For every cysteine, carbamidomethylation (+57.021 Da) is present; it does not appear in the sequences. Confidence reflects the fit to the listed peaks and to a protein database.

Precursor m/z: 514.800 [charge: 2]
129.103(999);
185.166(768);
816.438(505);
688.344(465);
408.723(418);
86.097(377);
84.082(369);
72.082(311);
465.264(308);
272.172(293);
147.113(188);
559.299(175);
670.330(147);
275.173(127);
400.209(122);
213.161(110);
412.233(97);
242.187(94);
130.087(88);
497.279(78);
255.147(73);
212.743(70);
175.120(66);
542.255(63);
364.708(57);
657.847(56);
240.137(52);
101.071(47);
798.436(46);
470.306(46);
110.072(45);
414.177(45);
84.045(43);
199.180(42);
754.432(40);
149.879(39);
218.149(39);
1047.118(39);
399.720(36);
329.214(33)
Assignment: VLKEFHGAK (confidence 99%)
Explained intensity: 86%; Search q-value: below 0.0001; From protein: Glutamine amidotransferase-like class 1 domain-containing protein 3, mitochondrial (Gatd3, Q9D172); Stretches of unproven order: none
Fragment annotation:
ion	m/z
y1-H2O	129.103
a2	185.166
y7	816.438
y6	688.344
y7++	408.723
immonium L/I	86.097
immonium K-NH3	84.082
immonium V	72.082
y8++	465.264
y1	147.113
y5	559.299
y6-H2O	670.330
y3	275.173
y7-NH3++	400.209
b2	213.161
y4	412.233
int. LK	242.187
y1-NH3	130.087
y7-H2O	798.436
b4	470.306
immonium H	110.072
int. EFH	414.177
immonium E-H2O	84.045
b6	754.432
y2	218.149
y7-H2O++	399.720

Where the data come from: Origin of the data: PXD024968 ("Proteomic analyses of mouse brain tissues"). The specimen is from Mus musculus. Digestion protease: trypsin. Precursors were fragmented using HCD; instrument: Q Exactive HF.